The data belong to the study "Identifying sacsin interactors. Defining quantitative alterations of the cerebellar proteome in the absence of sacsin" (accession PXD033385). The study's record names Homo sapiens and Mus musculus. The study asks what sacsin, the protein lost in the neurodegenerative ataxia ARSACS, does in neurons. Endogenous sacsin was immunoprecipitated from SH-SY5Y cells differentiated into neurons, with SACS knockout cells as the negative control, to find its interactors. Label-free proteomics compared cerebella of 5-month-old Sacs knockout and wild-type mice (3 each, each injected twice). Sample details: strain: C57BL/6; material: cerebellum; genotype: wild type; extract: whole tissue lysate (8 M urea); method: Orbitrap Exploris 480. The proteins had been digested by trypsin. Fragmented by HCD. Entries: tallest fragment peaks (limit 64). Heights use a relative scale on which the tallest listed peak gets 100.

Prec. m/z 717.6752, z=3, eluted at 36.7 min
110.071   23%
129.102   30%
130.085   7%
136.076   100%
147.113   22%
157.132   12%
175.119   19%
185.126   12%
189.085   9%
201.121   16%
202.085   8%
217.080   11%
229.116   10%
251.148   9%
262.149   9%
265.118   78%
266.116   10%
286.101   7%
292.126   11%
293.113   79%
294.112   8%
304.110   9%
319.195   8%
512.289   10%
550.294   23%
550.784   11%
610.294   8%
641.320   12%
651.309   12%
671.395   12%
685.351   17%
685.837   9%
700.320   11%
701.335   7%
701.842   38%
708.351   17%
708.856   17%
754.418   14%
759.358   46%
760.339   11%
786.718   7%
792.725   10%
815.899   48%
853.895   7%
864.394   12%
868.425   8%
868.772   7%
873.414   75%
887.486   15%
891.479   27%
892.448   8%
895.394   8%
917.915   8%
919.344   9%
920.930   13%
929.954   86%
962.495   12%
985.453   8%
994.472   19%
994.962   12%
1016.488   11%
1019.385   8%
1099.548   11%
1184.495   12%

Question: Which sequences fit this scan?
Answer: YEIDLDTSDHAHLEHISR
Reliability: firm

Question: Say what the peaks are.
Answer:
mz,ion
175.119,y1+
262.149,y2+
512.289,y4+
754.418,y6+
891.479,y7+
550.294,y9++
701.842,y12++
759.358,y13++
815.899,y14++
873.414,y15++
929.954,y16++
994.472,y17++
293.113,b2+
265.118,a2+
189.085,int TS
201.121,int IS
217.080,int DT
229.116,int ID
251.148,int HL
110.071,imm. H
136.076,imm. Y

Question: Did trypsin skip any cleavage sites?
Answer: Zero.

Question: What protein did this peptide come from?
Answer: ATP-dependent 6-phosphofructokinase, muscle type (Pfkm, P47857, Mus musculus), residues 755 to 772.